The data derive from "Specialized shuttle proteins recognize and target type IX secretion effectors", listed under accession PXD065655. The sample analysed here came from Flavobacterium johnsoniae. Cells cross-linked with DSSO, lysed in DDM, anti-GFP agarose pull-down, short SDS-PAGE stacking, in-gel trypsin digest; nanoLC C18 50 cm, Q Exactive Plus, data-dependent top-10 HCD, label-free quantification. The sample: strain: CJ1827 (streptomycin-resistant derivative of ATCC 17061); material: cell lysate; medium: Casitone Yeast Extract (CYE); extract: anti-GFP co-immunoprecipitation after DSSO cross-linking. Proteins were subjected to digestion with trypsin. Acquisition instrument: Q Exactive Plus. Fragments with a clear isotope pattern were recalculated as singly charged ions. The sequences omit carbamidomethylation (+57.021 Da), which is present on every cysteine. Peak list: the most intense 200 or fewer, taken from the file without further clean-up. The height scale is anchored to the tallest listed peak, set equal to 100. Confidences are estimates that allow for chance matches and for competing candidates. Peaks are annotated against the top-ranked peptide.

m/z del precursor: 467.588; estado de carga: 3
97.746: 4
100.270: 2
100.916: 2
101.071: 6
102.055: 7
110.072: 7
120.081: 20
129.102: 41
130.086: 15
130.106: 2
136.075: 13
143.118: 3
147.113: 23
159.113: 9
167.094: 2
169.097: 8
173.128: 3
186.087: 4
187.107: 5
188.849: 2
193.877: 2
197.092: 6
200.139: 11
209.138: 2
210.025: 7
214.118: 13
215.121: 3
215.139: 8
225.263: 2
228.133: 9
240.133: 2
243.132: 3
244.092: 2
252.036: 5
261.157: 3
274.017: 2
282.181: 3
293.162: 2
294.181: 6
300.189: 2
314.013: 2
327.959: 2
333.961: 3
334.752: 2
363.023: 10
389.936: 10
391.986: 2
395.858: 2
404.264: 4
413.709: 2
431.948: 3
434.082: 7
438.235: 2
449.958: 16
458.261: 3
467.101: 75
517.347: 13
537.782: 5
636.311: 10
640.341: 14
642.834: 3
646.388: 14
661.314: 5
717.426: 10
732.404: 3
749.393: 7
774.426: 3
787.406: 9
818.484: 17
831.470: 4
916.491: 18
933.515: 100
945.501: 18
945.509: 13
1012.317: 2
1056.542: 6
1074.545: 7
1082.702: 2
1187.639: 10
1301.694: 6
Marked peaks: y1-H2O (129.102), y1 (147.113), y1-NH3 (130.086), y5 (646.388), y4 (517.347), b2 (214.118), y8 (945.509), y6 (717.426), y10 (1187.639), y9 (1074.545), immonium E (102.055), y11 (1301.694), b2-NH3 (197.092), y9-H2O (1056.542), y9 2+ (537.782), y7 (831.470), y3 (404.264), y11-NH3 2+ (642.834), b2 isotope (215.121), y1-H2O isotope (130.106), b4-H2O (438.235)
Top hit: VNLENNAQ(+0.98)ITRK [99%]
Modifications: deamidation on Q8
Elemental formula: C58H101N19O21
Calculated monoisotopic mass: 1399.7419 Da
Intensity explained: 29%
Bonds covered: 10 of 11
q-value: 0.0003
From protein: RemA (remA, A5FLS4)
Position in protein: 1421-1432